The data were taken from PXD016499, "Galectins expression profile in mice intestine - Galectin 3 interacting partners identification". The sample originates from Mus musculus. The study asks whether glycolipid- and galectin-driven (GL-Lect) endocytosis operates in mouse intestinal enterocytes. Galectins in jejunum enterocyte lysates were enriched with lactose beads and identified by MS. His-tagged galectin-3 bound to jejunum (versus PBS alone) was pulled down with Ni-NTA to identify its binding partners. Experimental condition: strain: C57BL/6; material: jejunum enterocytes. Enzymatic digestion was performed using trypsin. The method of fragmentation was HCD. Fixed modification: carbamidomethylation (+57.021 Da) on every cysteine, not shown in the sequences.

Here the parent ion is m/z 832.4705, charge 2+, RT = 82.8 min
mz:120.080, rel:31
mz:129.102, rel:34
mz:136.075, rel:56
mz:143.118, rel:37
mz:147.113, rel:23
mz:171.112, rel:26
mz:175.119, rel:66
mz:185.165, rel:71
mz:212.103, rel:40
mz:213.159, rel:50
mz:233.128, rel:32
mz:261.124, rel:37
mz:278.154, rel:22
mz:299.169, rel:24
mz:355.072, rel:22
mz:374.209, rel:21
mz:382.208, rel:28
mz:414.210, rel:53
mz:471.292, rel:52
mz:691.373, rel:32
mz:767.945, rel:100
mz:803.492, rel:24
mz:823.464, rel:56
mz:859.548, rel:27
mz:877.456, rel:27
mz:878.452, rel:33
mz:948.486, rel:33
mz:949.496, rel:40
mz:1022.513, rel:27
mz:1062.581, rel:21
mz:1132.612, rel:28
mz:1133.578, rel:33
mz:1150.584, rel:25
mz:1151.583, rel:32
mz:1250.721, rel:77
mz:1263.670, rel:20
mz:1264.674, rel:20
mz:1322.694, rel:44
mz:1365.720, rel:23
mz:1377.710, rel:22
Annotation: 120.080 [imm. F]; 136.075 [imm. Y]; 175.119 [y1]; 414.210 [b3]; 767.945 [y12 2+]; 823.464 [parent-H2O 2+]; 859.548 [y7]; 1250.721 [y10]
Proposed peptide: EQRPFFPVLYVIR (90%)
Modified residues: none
Precursor mass error: +1.1 ppm
Matched intensity: 32%
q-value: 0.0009
From protein: Protein transport protein Sec24A (Sec24a, Q3U2P1)
Location: 1041-1053
Order not shown by the fragments: Q2-R3, P4-F6, P7-I12